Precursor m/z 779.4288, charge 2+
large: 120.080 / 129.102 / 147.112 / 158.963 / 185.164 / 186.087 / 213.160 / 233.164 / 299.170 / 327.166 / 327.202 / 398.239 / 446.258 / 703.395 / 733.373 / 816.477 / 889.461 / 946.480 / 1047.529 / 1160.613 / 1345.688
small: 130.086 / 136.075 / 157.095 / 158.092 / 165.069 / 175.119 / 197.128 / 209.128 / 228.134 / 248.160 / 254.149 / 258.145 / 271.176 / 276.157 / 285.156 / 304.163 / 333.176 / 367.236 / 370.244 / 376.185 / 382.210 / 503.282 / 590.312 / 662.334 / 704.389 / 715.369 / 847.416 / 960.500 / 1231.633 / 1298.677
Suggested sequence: VINAITGGVATDIADK, 0.99
Elemental formula: C67H116N18O24; Monoisotopic mass: 1556.8410 Da; Precursor mass error: +1.3 ppm; Bonds covered: 11 of 15; Species: Saccharomyces cerevisiae
Annotation: y1-H2O 129.102 | y1-NH3 130.086 | y1 147.112 | int(GV) 157.095 | int(NA-CO) 158.092 | a2 185.164 | int(NA) 186.087 | b2 213.160 | int(IN) 228.134 | int(GGVA) 285.156 | int(INA) 299.170 | b3 327.202 | y3 333.176 | a4 370.244 | b4 398.239 | y4 446.258 | y6 662.334 | y7 733.373 | y9 889.461 | y10 946.480 | y11 1047.529 | y12 1160.613 | y14 1345.688

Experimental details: Organism(s): Saccharomyces cerevisiae. Sample details: material: whole cell lysate, affinity pulldown eluate; medium: YPD; time: mid-exponential phase. Proteolysis was carried out with trypsin. The instrument in this experiment was Q Exactive.